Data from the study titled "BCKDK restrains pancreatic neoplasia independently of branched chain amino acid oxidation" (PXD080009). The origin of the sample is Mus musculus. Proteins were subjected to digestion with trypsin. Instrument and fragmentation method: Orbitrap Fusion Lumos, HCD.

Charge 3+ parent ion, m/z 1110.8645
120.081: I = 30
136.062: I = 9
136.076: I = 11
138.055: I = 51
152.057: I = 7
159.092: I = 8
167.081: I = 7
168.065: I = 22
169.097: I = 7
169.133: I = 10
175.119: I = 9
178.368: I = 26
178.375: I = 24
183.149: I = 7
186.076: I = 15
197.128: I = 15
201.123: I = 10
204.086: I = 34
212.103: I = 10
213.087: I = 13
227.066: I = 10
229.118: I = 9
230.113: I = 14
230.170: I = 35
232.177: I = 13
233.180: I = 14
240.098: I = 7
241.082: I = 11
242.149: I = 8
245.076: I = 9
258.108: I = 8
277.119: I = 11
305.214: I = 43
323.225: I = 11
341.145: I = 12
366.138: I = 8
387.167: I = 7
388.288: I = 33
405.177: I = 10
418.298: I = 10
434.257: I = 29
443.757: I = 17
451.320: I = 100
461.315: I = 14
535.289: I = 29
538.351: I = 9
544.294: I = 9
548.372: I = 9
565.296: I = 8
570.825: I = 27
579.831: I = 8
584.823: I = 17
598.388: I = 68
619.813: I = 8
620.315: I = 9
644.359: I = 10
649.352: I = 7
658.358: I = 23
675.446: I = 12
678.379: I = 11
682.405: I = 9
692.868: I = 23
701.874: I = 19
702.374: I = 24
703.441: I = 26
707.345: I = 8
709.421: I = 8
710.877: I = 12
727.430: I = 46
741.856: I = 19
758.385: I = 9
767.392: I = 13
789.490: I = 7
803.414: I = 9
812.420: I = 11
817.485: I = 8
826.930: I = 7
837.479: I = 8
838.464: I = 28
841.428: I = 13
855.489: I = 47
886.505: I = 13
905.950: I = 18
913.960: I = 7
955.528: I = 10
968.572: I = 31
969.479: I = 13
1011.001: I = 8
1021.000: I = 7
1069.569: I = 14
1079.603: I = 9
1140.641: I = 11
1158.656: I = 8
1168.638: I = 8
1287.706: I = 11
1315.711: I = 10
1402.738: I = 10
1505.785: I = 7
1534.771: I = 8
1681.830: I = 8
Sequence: [TMTpro]-RIEGGS[Phospho]SNVFSMFEQT[Phospho]QIQEFK[TMTpro]
Probability: 0.85
Close rivals: [TMTpro]-RIEGGS[Phospho]SNVFS[Phospho]MFEQTQIQEFK[TMTpro] (confidence 0.05)
Cleavages seen: 8 of 21
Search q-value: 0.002
Stretches of unproven order: I2-E3, S6-Q17
Fragment ions (best match): 120.081 is imm. F, 305.214 is cleaved tag, 387.167 is internal FEQ-18, 405.177 is internal FEQ, 443.757 is b6-98^2, 451.320 is y1, 461.315 is b1, 544.294 is b8-98^2, 598.388 is y2, 675.446 is a3, 703.441 is b3, 707.345 is b10-18^2, 709.421 is y3-18, 710.877 is b11-98^2, 727.430 is y3, 789.490 is a5, 817.485 is b5, 837.479 is y4-18, 838.464 is y4-17, 855.489 is y4, 886.505 is b6-98, 968.572 is y5, 1079.603 is y6-17